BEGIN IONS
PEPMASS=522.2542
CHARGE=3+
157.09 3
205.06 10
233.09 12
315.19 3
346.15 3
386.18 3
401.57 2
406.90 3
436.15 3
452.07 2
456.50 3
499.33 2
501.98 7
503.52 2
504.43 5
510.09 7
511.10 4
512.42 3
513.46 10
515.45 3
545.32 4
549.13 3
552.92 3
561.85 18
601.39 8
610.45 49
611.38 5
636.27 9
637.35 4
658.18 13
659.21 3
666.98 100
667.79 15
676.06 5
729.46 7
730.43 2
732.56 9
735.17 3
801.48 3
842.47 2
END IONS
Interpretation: TMIPHSYVSIEC(cam)K 0.99
Modifications: carbamidomethylation on C12
Chemical formula: C68H109N17O21S2
Intensity explained: 65%
Bonds covered: 7 of 12
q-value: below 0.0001
Fragment matches: [(666.98, "y11^2+"), (610.45, "y10^2+"), (561.85, "y9^2+"), (658.18, "y11-H2O^2+ or y11-NH3^2+"), (233.09, "b2"), (205.06, "a2"), (636.27, "y5"), (732.56, "y12^2+"), (637.35, "y5 isotope"), (436.15, "y3"), (549.13, "y4"), (346.15, "b3")]

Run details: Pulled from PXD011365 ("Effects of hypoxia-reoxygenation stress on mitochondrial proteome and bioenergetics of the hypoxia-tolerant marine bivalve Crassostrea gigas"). Material from Magallana gigas was analysed. Experimental condition: material: gill mitochondria; extract: phosphoprotein-enriched mitochondrial proteins. The digesting enzyme was trypsin. Fragment tolerance: 0.5 m/z.